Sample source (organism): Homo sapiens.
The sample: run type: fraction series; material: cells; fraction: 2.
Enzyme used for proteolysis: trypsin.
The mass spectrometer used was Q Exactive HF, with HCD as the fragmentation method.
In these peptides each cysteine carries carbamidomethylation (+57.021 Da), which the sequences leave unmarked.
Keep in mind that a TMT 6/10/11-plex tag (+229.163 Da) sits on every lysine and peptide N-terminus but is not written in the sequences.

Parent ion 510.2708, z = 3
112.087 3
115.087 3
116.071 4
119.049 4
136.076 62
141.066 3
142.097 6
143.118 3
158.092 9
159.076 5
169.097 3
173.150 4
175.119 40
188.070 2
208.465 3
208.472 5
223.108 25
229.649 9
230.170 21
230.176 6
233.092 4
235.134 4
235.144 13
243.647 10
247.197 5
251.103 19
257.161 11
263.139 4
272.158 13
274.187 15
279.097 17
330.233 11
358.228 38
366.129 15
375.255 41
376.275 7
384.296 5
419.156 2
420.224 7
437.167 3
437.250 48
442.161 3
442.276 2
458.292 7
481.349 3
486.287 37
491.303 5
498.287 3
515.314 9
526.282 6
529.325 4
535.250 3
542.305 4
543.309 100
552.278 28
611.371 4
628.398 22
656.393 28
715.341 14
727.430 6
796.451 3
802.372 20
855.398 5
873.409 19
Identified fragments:
175.119  y1 +R
274.187  y2 +V
437.250  y3 +Y
552.278  y4 +D
715.341  y5 +Y
802.372  y6 +S
873.409  y7 +A
358.228  b1 +Q
486.287  b2 +Q
543.309  b3 +G
656.393  b4 +L
727.430  b5 +A
158.092  y1-NH3
257.161  y2-NH3
420.224  y3-NH3
535.250  y4-NH3
855.398  y7-H2O
526.282  b3-NH3
796.451  b6-H2O
330.233  a1
458.292  a2
515.314  a3
628.398  a4
141.066  int AS-H2O
159.076  int AS
223.108  int SY-CO
233.092  int SY-H2O
235.144  int YV-CO
251.103  int SY
263.139  int YV
272.158  int LAS
279.097  int YD
366.129  int SYD
437.167  int ASYD
442.161  int YDY
112.087  R-NH3 immonium
136.076  Y immonium
230.170  tag ion
Assignment: QQGLASYDYVR, very high
Calculated mass: 1527.7884 Da
Precursor mass error: +1.4 ppm
Explained intensity: 82%
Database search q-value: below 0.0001
Observed mass: 1527.791 Da
Order not shown by the fragments: none